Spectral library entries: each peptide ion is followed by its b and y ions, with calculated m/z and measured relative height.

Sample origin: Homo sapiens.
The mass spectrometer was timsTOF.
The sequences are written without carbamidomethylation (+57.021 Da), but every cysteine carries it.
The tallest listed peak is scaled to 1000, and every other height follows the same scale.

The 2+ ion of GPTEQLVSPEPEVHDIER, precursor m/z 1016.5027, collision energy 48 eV
(385.172 475) <b4>
(417.246 839) <y3>
(513.230 687) <b5>
(532.273 331) <y4>
(626.314 449) <b6>
(669.331 695) <y5>
(725.383 1000) <b7>
(768.400 85) <y6>
(812.415 500) <b8>
(897.442 347) <y7>
(994.495 415) <y8>
(1220.591 356) <y10>
(1264.606 517) <b12>
(1307.623 169) <y11>
(1406.691 85) <y12>

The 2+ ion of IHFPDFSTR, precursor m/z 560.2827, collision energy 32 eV
(251.150 319) <b2>
(398.219 638) <b3>
(495.271 165) <b4>
(510.267 620) <y4>
(625.294 244) <y5>
(722.347 1000) <y6>
(869.415 785) <y7>
(1006.474 301) <y8>

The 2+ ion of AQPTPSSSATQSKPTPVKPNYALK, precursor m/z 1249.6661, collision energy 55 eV
(494.297 1000) <y4>
(669.320 584) <b7>
(705.393 528) <y6>
(833.488 551) <y7>
(1227.710 337) <y11>
(1355.805 899) <y12>

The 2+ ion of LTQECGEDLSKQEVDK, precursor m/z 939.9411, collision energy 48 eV
(262.140 162) <y2>
(361.208 850) <y3>
(472.240 700) <b4>
(618.309 788) <y5>
(746.404 300) <y6>
(833.436 1000) <y7>
(933.362 962) <b8>
(946.520 900) <y8>
(1061.547 737) <y9>
(1247.611 562) <y11>
(1536.685 125) <y13>

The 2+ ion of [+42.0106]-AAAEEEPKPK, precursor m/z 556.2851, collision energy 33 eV
(185.092 442) <b2>
(244.166 330) <y2>
(256.129 384) <b3>
(372.261 655) <y3>
(385.172 189) <b4>
(469.313 718) <y4>
(598.356 641) <y5>
(727.398 699) <y6>
(856.441 1000) <y7>
(927.478 660) <y8>
(965.457 398) <b9>
(998.515 112) <y9>

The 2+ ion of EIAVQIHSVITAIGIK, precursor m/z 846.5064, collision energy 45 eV
(260.197 479) <y2>
(314.171 514) <b3>
(317.218 493) <y3>
(413.239 712) <b4>
(430.302 1000) <y4>
(501.340 212) <y5>
(541.298 62) <b5>
(602.387 486) <y6>
(654.382 438) <b6>
(715.471 343) <y7>
(791.441 575) <b7>
(814.540 363) <y8>
(901.572 247) <y9>
(977.541 178) <b9>
(1038.631 808) <y10>
(1090.625 164) <b10>
(1151.715 68) <y11>
(1191.673 377) <b11>
(1279.773 431) <y12>
(1375.794 62) <b13>
(1378.842 103) <y13>

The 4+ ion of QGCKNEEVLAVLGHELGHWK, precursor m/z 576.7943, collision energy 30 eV
(423.674 686) <b7(2+)>
(453.733 651) <y7(2+)>
(527.273 291) <y4>
(529.750 471) <b9(2+)>
(538.785 227) <y9(2+)>
(588.320 610) <y10(2+)>
(623.838 1000) <y11(2+)>
(640.357 314) <y5>
(680.380 384) <y12(2+)>
(729.914 302) <y13(2+)>
(832.907 471) <b15(2+)>
(846.341 169) <b7>
(858.957 657) <y15(2+)>
(906.458 244) <y7>
(963.480 331) <y8>
(1076.564 122) <y9>
(1079.529 256) <b19(2+)>
(1129.531 477) <b10>

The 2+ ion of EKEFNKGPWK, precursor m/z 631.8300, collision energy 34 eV
(333.192 500) <y2>
(387.187 611) <b3>
(487.266 352) <y4>
(615.361 161) <y5>
(648.299 290) <b5>
(729.404 352) <y6>
(776.394 309) <b6>
(833.415 506) <b7>
(876.473 395) <y7>
(1005.515 1000) <y8>
(1116.547 426) <b9>

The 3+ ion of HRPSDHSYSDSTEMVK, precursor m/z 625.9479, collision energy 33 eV
(246.181 519) <y2>
(294.167 89) <b2>
(365.673 1000) <b6(2+)>
(490.720 203) <b8(2+)>
(591.750 266) <b10(2+)>
(593.279 266) <b5>
(635.266 203) <b11(2+)>
(694.344 350) <y6>
(699.796 279) <y12(2+)>
(730.338 165) <b6>
(750.311 418) <b13(2+)>
(809.371 42) <y7>
(896.403 165) <y8>
(1059.466 245) <y9>
(1146.498 207) <y10>